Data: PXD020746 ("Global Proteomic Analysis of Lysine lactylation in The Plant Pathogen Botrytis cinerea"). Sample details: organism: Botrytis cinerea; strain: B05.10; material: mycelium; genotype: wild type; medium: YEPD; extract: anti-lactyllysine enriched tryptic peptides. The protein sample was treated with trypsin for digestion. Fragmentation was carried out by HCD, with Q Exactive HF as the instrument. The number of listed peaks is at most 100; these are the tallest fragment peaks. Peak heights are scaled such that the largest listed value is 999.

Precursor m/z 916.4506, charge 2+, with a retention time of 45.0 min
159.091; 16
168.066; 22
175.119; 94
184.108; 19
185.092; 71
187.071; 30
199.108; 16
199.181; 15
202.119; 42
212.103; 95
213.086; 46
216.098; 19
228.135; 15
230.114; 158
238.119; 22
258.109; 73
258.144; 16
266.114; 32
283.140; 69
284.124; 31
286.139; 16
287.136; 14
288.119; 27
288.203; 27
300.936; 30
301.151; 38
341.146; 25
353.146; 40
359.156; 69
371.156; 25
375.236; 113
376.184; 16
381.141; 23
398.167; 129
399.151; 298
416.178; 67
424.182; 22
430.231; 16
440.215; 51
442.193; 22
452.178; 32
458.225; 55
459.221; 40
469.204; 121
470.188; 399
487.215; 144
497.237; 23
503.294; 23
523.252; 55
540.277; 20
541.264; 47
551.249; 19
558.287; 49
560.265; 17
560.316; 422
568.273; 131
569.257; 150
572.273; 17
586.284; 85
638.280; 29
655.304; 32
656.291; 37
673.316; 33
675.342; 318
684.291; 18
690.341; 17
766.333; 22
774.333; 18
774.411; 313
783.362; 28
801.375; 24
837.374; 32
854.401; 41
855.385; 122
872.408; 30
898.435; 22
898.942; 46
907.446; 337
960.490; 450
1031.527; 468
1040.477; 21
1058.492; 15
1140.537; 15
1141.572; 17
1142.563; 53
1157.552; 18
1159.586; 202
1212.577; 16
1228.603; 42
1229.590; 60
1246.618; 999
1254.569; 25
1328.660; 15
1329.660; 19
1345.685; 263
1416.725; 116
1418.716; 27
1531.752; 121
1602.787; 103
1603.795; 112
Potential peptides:
1. QTADAVSQAWVDGQSLR (near certain, 99%)
PTMs: none
Mass error: +0.3 ppm
Intensity explained: 88%
Bond coverage: 15 of 16
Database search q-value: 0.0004
Precursor neutral mass: 1830.887 Da
Annotation: 159.091 immonium W; 175.119 y1+; 187.071 int(AD); 202.119 a2+; 212.103 b2-H2O+; 213.086 b2-NH3+; 216.098 int(SQ); 230.114 b2+; 258.109 int(ADA); 258.144 int(AVS); 283.140 b3-H2O+; 284.124 b3-NH3+; 286.139 int(DAV); 287.136 int(SQA); 288.119 int(TAD); 288.203 y2+; 301.151 b3+; 359.156 int(TADA); 375.236 y3+; 398.167 b4-H2O+; 399.151 b4-NH3+; 416.178 b4+; 459.221 a5+; 469.204 b5-H2O+; 470.188 b5-NH3+; 487.215 b5+; 503.294 y4+; 558.287 a6+; 560.316 y5+; 568.273 b6-H2O+; 569.257 b6-NH3+; 586.284 b6+; 655.304 b7-H2O+; 656.291 b7-NH3+; 673.316 b7+; 675.342 y6+; 774.411 y7+; 783.362 b8-H2O+; 801.375 b8+; 854.401 b9-H2O+; 855.385 b9-NH3+; 872.408 b9+; 907.446 parent-H2O++; 960.490 y8+; 1031.527 y9+; 1040.477 b10-H2O+; 1058.492 b10+; 1140.537 b11-NH3+; 1141.572 y10-H2O+; 1142.563 y10-NH3+; 1157.552 b11+; 1159.586 y10+; 1228.603 y11-H2O+; 1229.590 y11-NH3+; 1246.618 y11+; 1254.569 b12-H2O+; 1328.660 y12-NH3+; 1329.660 y12-NH3+ M+1; 1345.685 y12+; 1416.725 y13+; 1531.752 y14+; 1602.787 y15+; 1603.795 y15+ M+1